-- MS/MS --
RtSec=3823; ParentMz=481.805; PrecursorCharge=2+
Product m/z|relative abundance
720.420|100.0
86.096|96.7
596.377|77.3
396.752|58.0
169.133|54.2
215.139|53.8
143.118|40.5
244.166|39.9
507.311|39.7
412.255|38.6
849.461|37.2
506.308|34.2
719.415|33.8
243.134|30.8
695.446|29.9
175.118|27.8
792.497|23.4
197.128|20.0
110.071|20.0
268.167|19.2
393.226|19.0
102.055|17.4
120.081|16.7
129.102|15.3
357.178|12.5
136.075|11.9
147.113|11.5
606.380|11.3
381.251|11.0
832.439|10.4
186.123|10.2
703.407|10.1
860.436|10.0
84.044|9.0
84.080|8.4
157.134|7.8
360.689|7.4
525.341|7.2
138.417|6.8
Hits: {"GLPVALPAPK": "99%"}
Modified residues: none
Elemental formula: C46H79N11O11
Calculated monoisotopic mass: 961.5961 Da
Bonds covered: 7 of 9
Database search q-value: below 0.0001
From protein: Ribosome biogenesis protein BOP1 homolog (TGME49_301390, A0A125YLE8)
Protein positions: 425-434
Precursor neutral mass: 961.595 Da
Peak identities: 84.080: immonium K-NH3; 86.096: immonium L/I; 129.102: y1-H2O; 143.118: a2; 147.113: y1; 169.133: internal-PV-CO; 197.128: internal-PV; 244.166: y2; 268.167: b3; 381.251: internal-LPVA; 396.752: y8^2; 412.255: y4; 525.341: y5; 596.377: y6; 695.446: y7; 792.497: y8
Probably mixed in: LENVLAFR (2+), giving 175.118: y1; 243.134: b2; 357.178: b3; 393.226: y3; 506.308: y4; 719.415: y6

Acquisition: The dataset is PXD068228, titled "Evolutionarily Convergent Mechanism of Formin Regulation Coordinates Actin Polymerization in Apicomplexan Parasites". Species: Toxoplasma gondii ME49. The study asks how formin 1 (FRM1) in Toxoplasma gondii is positioned at the parasite apex and regulated during the switch from intracellular replication to motility. Proteins bound to beads, likely co-purifying with FRM1, were identified by mass spectrometry; this revealed a complex with a protein methyltransferase. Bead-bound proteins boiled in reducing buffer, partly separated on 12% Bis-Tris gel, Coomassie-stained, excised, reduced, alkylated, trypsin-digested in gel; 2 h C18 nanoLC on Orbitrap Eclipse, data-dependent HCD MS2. The proteins had been digested by trypsin. The data come from Orbitrap Eclipse.